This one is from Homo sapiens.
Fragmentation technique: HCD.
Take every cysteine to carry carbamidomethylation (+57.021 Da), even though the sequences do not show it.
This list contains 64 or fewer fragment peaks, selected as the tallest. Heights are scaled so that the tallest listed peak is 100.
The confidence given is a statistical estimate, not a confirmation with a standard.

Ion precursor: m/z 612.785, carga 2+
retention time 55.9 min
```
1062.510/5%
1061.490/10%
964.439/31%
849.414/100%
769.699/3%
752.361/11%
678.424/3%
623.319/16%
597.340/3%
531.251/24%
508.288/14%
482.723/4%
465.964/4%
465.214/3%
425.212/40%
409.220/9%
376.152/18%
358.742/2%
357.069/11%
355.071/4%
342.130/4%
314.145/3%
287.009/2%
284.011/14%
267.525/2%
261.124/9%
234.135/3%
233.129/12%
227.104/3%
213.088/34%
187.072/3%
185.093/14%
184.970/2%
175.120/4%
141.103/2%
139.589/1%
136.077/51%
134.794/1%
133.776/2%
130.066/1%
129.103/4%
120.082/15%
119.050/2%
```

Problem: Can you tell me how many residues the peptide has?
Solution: Its length is 10 residues.

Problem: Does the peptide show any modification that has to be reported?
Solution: No, none.

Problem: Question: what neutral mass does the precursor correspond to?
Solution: Taking the proton mass 1.00728 off the m/z and then multiplying by 2 gives 1223.555 Da.

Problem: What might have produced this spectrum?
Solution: YPDPEDVFSR
ID confidence: firm
Other contenders: none close

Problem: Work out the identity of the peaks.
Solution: imm F at 120.082, imm Y at 136.077, y1 at 175.120, PD-CO internal at 185.093, PD internal at 213.088, PE internal at 227.104, a2 at 233.129, a2 isotope at 234.135, b2 at 261.124, DPE internal at 342.130, b3 at 376.152, y3 at 409.220, y7 2+ at 425.212, y8 2+ at 482.723, y4 at 508.288, y9 2+ at 531.251, y5 at 623.319, y6 at 752.361, y7 at 849.414, y8 at 964.439, y9 at 1061.490

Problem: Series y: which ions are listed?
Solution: y1, y3, y4, y5, y6, y7, y8 and y9.

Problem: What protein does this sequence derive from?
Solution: Deoxyribonuclease-1-like 2 (DNASE1L2, Q92874), residues 118 to 127.